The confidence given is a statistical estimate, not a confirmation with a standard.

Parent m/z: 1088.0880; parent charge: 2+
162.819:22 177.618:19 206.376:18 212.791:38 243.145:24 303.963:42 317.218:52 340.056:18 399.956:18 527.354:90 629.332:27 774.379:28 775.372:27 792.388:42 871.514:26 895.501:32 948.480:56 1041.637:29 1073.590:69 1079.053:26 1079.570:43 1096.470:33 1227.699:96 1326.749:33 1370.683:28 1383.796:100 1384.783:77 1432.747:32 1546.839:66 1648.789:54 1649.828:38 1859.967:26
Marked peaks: y3 +VAK (317.218), y5 +PI (527.354), y8 +KSE (871.514), y10 +GL (1041.637), y12 +GE (1227.699), y13 +V (1326.749), y14 +G (1383.796), y15 +Y (1546.839), b6 (629.332), b7 +Y (792.388), b9 +GV (948.480), b14 (1432.747), b16 +SE (1648.789), b7-H2O (774.379), b7-NH3 (775.372), prec-NH3++ (1079.570), int NK (243.145)
Match: VSAENKYGVGEGLKSEPIVAK
Estimated confidence: 90%
Modified residues: none
Chemical formula: C96H159N25O32
Calculated mass: 2174.1583 Da
Precursor mass error: +1.4 ppm
Protein match: Titin (Ttn, A2ASS6)
Position in protein: 21939-21959
Precursor neutral mass: 2174.161 Da
Order taken from the database: V1-K6, G10-E11, G12-L13, S15-E16, P17-I18, V19-K21

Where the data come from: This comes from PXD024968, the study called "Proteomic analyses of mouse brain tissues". The sample material stems from Mus musculus. Cleaved with trypsin. For these measurements the instrument was Q Exactive HF and fragmentation was done by HCD.